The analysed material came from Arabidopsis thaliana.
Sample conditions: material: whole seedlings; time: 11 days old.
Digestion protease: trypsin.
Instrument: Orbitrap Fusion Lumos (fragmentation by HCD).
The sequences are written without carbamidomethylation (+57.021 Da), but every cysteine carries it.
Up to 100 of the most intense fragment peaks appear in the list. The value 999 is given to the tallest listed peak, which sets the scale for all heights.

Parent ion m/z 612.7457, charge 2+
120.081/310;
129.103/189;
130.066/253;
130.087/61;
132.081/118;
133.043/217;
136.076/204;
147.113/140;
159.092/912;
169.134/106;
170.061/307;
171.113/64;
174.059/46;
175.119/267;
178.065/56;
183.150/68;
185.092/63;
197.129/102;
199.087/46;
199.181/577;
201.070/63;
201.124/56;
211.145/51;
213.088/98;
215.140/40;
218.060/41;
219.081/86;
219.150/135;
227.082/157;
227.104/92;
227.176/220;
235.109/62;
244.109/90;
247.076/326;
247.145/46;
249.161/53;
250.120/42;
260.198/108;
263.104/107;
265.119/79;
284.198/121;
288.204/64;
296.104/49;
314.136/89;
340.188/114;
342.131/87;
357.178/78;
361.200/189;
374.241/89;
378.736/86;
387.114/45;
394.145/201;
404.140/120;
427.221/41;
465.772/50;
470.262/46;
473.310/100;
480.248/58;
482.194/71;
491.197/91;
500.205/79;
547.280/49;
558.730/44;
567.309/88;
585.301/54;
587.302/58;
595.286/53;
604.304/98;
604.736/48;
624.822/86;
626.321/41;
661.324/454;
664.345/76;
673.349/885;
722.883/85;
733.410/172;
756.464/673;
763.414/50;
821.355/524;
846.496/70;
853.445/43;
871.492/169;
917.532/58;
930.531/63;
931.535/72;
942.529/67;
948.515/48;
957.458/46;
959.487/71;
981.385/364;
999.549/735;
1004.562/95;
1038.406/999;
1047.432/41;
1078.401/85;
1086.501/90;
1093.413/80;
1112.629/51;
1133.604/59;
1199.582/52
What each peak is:
| m/z | ion |
|---|---|
| 175.119 | y1 +R |
| 361.200 | y2 +W |
| 547.280 | y3 +W |
| 604.304 | y4 +G |
| 661.324 | y5 +G |
| 821.355 | y6 +C |
| 981.385 | y7 +C |
| 491.197 | y7^2 |
| 1038.406 | y8 +G |
| 244.109 | b2 +WG |
| 404.140 | b3 +C |
| 133.043 | imm C(cam) |
| 159.092 | imm W |
Putative peptide: WGCCGGWWR
Certainty: 0.99
PTMs: only the fixed ones; Molecular formula: C55H69N17O12S2; Monoisotopic mass: 1223.4753 Da; Matched intensity: 30%
Probably co-isolated: LLGADPSVVNLK (2+, m/z 613.36): y1 147.113, b2 227.176, y2 260.198, b3 284.198, y3 374.241, b5 470.262, y4 473.310, y7 756.464, y8 871.492, y9 942.529, y10 999.549, y11 1112.629